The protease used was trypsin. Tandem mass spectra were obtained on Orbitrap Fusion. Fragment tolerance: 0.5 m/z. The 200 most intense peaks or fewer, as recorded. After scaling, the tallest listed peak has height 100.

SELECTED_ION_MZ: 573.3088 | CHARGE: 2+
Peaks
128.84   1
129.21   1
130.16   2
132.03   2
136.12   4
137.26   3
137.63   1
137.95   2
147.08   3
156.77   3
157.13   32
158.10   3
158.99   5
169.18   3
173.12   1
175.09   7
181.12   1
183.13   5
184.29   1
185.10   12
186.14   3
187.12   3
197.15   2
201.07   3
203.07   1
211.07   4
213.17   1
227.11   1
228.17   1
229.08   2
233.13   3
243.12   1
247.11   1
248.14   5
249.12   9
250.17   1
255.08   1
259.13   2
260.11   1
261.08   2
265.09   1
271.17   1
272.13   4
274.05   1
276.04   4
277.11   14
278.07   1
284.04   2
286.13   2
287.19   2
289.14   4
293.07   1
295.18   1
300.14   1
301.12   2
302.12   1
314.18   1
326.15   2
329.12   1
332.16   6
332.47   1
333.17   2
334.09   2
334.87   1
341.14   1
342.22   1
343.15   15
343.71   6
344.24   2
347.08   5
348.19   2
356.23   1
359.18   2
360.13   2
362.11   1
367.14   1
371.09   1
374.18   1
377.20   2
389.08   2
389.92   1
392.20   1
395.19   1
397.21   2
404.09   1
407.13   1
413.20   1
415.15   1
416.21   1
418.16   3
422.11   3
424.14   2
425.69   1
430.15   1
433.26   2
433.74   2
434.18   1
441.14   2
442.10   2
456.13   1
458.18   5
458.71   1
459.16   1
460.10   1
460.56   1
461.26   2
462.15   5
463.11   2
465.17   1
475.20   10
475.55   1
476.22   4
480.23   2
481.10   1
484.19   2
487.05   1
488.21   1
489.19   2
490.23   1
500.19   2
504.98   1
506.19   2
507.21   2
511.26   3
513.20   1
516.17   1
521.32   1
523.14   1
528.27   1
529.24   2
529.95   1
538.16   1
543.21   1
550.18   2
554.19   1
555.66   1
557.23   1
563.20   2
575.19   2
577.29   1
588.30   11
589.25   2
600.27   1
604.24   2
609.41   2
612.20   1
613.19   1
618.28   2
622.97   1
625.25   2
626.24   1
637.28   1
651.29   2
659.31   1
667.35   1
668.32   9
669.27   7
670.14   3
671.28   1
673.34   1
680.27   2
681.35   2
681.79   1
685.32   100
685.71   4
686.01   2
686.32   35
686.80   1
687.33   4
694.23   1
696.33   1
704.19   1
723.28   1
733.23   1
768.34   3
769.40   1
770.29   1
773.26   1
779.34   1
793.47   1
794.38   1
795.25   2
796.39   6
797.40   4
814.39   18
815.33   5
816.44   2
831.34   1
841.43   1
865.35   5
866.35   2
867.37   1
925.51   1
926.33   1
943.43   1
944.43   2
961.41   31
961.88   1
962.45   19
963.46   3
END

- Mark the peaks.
  175.09 y1 +R, 289.14 y2 +N, 475.20 y3 +W, 588.30 y4 +L, 685.32 y5 +P, 343.15 y5^2, 814.39 y6 +E, 961.41 y7 +F, 185.10 b2 +AI, 332.16 b3 +F, 272.13 y2-NH3, 458.18 y3-NH3, 668.32 y5-NH3, 796.39 y6-H2O, 157.13 a2, 433.26 a4, 158.99 immonium W, 589.25 y4 M+1, 815.33 y6 M+1

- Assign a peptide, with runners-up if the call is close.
  #1 AIFEPLWNR: 99%

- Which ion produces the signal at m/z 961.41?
  The peak at m/z 961.41 is y7: the last 7 residues (FEPLWNR), charge 1+.